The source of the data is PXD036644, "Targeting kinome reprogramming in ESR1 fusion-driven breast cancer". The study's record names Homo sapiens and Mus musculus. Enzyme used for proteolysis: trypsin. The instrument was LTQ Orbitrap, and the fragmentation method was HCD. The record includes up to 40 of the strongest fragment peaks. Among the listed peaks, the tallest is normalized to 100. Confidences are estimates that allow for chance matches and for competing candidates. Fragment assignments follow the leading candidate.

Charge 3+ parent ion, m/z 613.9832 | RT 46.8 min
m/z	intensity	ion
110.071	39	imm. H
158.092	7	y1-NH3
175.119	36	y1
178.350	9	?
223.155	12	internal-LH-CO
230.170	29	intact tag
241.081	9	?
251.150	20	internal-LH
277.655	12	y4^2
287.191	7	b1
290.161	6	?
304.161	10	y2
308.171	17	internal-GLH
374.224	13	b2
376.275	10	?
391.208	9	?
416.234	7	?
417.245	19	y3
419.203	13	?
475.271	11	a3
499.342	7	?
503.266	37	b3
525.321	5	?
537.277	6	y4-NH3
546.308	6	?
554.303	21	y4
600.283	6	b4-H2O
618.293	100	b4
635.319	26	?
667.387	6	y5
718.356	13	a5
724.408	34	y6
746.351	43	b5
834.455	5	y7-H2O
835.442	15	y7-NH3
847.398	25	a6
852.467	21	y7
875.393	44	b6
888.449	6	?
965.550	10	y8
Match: (+229.16)-GSEDQELQGLHLER, probability 99%
Formula: C74[13C]4H127N22[15N]O28; Monoisotopic mass: 1838.9325 Da; Intensity explained: 85%; Backbone bonds with an ion: 13 of 13; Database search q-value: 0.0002; Protein's organism: Mus musculus; Observed mass: 1838.928 Da